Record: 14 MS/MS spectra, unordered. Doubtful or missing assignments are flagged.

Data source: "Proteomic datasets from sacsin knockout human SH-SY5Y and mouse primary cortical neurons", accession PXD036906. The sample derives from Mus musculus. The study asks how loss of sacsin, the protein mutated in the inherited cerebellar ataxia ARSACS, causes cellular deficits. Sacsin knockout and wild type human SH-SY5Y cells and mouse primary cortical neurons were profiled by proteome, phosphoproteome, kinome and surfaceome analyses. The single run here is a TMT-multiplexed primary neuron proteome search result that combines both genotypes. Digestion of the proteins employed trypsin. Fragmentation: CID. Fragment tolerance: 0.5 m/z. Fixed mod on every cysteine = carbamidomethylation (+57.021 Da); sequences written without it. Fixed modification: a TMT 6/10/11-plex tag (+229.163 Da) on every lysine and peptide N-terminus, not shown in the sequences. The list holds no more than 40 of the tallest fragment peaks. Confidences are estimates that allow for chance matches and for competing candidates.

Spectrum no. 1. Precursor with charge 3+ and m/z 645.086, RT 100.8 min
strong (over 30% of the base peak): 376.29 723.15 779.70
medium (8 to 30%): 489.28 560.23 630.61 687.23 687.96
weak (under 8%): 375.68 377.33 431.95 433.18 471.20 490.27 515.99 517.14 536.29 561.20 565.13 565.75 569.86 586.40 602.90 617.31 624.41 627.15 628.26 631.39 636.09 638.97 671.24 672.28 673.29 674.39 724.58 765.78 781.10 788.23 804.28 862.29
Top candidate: HLGVILPAVMLALK 99%
Neutral mass: 1932.236 Da
Ion assignments:
m/z 376.29: y(1)
m/z 377.33: y(1)+i
m/z 489.28: y(2)
m/z 490.27: y(2)+i
m/z 560.23: y(3)
m/z 561.20: y(3)+i
m/z 630.61: b(10)^2
m/z 673.29: y(4)
m/z 674.39: y(4)+i
m/z 687.23: b(11)^2
m/z 723.15: b(12)^2
m/z 779.70: b(13)^2

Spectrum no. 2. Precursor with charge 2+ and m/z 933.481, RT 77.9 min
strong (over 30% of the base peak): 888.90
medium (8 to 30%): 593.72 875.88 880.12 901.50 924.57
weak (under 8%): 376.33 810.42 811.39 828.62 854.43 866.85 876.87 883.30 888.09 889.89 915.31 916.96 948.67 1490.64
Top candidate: M(ox)ESPIDSADDLAK 90%
Neutral mass: 1864.947 Da
Ion assignments:
m/z 376.33: y(1)
m/z 593.72: b(3)
m/z 901.50: b(6)-NH3
m/z 924.57: prec-H2O^2
m/z 948.67: y(7)

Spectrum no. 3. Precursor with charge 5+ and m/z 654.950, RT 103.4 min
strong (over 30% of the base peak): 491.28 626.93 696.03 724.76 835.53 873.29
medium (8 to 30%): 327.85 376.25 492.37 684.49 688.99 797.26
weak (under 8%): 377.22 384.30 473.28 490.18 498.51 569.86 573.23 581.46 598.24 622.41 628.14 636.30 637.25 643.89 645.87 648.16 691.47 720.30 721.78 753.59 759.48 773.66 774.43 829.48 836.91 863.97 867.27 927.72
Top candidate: DLDFLHSVFQDQHLHTLLDLYDK 90%
Neutral mass: 3269.714 Da
Ion assignments:
m/z 327.85: y(3)^2
m/z 376.25: y(1)
m/z 377.22: y(1)+i
m/z 491.28: y(2)
m/z 492.37: y(2)+i
m/z 720.30: b(4)
m/z 759.48: b(17)^3
m/z 797.26: b(18)^3
m/z 835.53: b(19)^3
m/z 873.29: b(20)^3
m/z 927.72: b(21)^3

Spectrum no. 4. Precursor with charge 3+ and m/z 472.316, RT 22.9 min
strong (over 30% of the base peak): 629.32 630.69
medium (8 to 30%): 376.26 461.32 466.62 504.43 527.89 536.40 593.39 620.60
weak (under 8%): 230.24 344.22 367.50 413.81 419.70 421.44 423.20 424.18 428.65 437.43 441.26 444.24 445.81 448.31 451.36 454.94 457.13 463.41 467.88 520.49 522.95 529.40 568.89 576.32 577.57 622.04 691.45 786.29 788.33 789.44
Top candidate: QLGPGKK 90%
Neutral mass: 1413.926 Da
Ion assignments:
m/z 376.26: y(1)
m/z 444.24: y(4)^2
m/z 466.62: prec-H2O^3
m/z 529.40: y(6)^2

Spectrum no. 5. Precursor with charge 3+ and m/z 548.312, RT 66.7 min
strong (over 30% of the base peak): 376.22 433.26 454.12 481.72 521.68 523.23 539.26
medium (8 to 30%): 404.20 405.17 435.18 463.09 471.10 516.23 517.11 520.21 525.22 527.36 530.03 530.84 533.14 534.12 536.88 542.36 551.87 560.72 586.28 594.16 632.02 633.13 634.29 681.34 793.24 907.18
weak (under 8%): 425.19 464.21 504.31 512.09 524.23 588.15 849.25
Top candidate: TFQENLSAFK 90%
Neutral mass: 1641.914 Da
Ion assignments:
m/z 376.22: y(1)
m/z 425.19: b(5)^2
m/z 481.72: b(6)^2
m/z 516.23: b(7)-H2O^2
m/z 523.23: y(2)
m/z 524.23: y(2)+i
m/z 525.22: b(7)^2
m/z 542.36: prec-H2O^3
m/z 551.87: b(8)-H2O^2
m/z 560.72: b(8)^2
m/z 588.15: b(3)-H2O
m/z 594.16: y(3)
m/z 634.29: b(9)^2
m/z 681.34: y(4)
m/z 849.25: b(5)

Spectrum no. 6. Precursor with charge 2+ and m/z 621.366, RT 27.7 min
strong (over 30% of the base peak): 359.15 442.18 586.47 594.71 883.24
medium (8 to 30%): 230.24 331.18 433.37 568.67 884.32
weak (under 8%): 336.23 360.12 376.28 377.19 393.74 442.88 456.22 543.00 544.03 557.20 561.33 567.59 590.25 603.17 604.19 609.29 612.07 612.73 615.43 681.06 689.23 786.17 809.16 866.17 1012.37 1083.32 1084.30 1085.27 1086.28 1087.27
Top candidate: EPPQQGK 99%
Neutral mass: 1240.717 Da
Ion assignments:
m/z 331.18: a(1)
m/z 359.15: b(1)
m/z 360.12: b(1)+i
m/z 376.28: y(1)
m/z 393.74: y(5)^2
m/z 433.37: y(2)
m/z 442.18: y(6)^2
m/z 456.22: b(2)
m/z 561.33: y(3)
m/z 689.23: y(4)
m/z 883.24: y(6)
m/z 884.32: y(6)+i

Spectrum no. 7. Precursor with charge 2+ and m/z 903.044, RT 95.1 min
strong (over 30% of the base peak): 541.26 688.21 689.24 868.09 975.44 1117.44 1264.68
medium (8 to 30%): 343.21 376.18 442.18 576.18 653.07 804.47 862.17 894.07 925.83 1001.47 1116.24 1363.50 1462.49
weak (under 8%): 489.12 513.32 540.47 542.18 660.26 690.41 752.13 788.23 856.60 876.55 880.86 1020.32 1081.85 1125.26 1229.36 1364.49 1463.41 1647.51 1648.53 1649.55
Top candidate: LVVFPTDDISLK 99%
Neutral mass: 1804.073 Da
Ion assignments:
m/z 343.21: b(1)
m/z 376.18: y(1)
m/z 442.18: b(2)
m/z 489.12: y(2)
m/z 513.32: a(3)
m/z 541.26: b(3)
m/z 542.18: b(3)+i
m/z 576.18: y(3)
m/z 660.26: a(4)
m/z 688.21: b(4)
m/z 804.47: y(5)
m/z 894.07: prec-H2O^2
m/z 1001.47: b(7)
m/z 1020.32: y(7)
m/z 1116.24: b(8)
m/z 1117.44: y(8)
m/z 1229.36: b(9)
m/z 1264.68: y(9)
m/z 1363.50: y(10)
m/z 1364.49: y(10)+i
m/z 1462.49: y(11)
m/z 1463.41: y(11)+i

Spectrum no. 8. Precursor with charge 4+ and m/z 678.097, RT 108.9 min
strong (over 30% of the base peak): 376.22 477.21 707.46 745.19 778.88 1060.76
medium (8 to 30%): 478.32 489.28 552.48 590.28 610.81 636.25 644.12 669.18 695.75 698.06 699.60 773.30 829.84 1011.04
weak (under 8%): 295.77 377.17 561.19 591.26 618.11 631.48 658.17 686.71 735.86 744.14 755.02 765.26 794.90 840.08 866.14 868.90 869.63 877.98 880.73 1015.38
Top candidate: AMSDDTVTAVCCTLHEVITK 90%
Neutral mass: 2708.359 Da
Ion assignments:
m/z 295.77: y(3)^2
m/z 376.22: y(1)
m/z 377.17: y(1)+i
m/z 477.21: y(2)
m/z 478.32: y(2)+i
m/z 590.28: y(3)
m/z 591.26: y(3)+i
m/z 610.81: b(10)^2
m/z 745.19: y(10)^2
m/z 794.90: y(11)^2
m/z 868.90: b(14)-H2O^2
m/z 877.98: b(14)^2
m/z 880.73: y(13)^2
m/z 1011.04: b(16)^2
m/z 1060.76: b(17)^2

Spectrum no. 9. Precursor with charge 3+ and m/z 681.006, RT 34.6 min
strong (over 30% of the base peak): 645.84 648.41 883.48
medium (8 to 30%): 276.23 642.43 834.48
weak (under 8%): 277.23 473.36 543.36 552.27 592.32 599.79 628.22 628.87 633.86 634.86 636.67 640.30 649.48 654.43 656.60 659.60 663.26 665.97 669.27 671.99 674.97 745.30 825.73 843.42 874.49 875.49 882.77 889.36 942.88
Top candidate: RRSESS(ph)GNLPSVADTR 40%; else RRSES(ph)SGNLPSVADTR 30%; else RRS(ph)ESSGNLPSVADTR 15%
Same sequence; the site is what is uncertain.
Neutral mass: 2039.996 Da
Ion assignments (best match):
m/z 276.23: y(2)
m/z 592.32: b(8)^2
m/z 642.43: y(12)^2
m/z 745.30: y(7)
m/z 834.48: b(14)-H3PO4^2
m/z 874.49: b(14)-H2O^2
m/z 883.48: b(14)^2

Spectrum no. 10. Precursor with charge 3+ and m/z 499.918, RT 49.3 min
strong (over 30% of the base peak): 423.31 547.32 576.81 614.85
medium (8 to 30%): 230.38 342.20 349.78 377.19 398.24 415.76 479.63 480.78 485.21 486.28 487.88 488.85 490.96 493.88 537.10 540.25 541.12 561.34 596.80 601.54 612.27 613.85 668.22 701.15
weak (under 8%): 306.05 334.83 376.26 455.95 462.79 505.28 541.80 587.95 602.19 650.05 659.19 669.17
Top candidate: CPTLEQYAMR 90%
Neutral mass: 1496.732 Da
Ion assignments:
m/z 306.05: y(2)
m/z 334.83: y(5)^2
m/z 377.19: y(3)
m/z 415.76: b(5)^2
m/z 455.95: y(7)^2
m/z 479.63: b(6)^2
m/z 540.25: y(4)
m/z 561.34: b(7)^2
m/z 587.95: b(8)-H2O^2
m/z 596.80: b(8)^2
m/z 668.22: y(5)
m/z 669.17: y(5)+i

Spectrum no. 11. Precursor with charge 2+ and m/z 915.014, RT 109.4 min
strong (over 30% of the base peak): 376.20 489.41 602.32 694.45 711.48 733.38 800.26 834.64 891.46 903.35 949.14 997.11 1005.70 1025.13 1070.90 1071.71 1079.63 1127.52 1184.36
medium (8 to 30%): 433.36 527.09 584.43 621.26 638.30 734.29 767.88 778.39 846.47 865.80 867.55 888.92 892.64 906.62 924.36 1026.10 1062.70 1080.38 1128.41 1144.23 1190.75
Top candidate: FFNILTTNTDGK 60%; else none of these 40%
Neutral mass: 1828.013 Da
Ion assignments:
m/z 376.20: y(1)
m/z 433.36: y(2)
m/z 621.26: b(3)-NH3
m/z 638.30: b(3)
m/z 733.38: b(4)-H2O
m/z 846.47: b(5)-H2O or y(6)-H2O

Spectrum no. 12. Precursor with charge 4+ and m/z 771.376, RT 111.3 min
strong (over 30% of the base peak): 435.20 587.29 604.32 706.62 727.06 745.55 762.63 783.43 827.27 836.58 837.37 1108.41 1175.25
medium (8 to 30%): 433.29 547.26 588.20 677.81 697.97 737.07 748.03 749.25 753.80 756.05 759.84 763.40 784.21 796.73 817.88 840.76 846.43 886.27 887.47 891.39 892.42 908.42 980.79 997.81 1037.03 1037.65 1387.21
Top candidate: SVNLDQWTQEQIQCMQEMGNGK 90%
Neutral mass: 3081.475 Da
Ion assignments:
m/z 433.29: y(2)
m/z 547.26: y(3)
m/z 587.29: y(4)-NH3 or b(8)^2
m/z 604.32: y(4)
m/z 706.62: y(10)^2
m/z 762.63: y(11)^2
m/z 817.88: y(12)-H2O^2
m/z 827.27: y(12)^2
m/z 836.58: b(12)^2
m/z 846.43: y(6)-H2O
m/z 886.27: b(6)
m/z 891.39: y(13)^2 or b(13)-H2O^2
m/z 980.79: b(14)^2
m/z 1037.03: b(15)-H2O^2

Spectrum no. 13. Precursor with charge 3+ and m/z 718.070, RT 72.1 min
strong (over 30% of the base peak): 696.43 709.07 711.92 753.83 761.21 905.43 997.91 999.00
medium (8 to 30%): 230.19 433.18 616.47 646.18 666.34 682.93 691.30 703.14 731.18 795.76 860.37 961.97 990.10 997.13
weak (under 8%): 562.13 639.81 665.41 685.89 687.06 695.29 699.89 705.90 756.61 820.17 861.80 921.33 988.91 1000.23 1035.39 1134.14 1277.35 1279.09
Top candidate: LSTDDLKTEEEGK 99%
Neutral mass: 2151.188 Da
Ion assignments:
m/z 433.18: y(2)
m/z 562.13: y(3)
m/z 616.47: b(7)^2
m/z 639.81: y(7)^2
m/z 646.18: b(4)
m/z 691.30: y(4)
m/z 696.43: y(8)^2
m/z 711.92: prec-H2O^3
m/z 731.18: b(9)^2
m/z 753.83: y(9)^2
m/z 761.21: b(5)
m/z 795.76: b(10)^2
m/z 820.17: y(5)
m/z 860.37: b(11)^2
m/z 861.80: y(11)^2
m/z 905.43: y(12)^2
m/z 921.33: y(6)

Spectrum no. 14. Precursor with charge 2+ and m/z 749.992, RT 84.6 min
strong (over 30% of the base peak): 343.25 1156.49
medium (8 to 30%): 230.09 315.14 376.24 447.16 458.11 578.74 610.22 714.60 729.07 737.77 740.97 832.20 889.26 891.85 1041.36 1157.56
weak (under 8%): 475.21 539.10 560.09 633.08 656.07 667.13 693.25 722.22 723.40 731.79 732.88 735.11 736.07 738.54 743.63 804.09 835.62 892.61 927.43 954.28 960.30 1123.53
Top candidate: IPVAGPFLVK 99%
Neutral mass: 1497.969 Da
Ion assignments:
m/z 315.14: a(1)
m/z 343.25: b(1)
m/z 376.24: y(1)
m/z 458.11: y(2)-NH3
m/z 475.21: y(2)
m/z 539.10: b(3)
m/z 578.74: y(9)^2
m/z 610.22: b(4)
m/z 667.13: b(5)
m/z 735.11: y(4)
m/z 740.97: prec-H2O^2
m/z 832.20: y(5)
m/z 889.26: y(6)
m/z 960.30: y(7)
m/z 1123.53: b(9)
m/z 1156.49: y(9)
m/z 1157.56: y(9)+i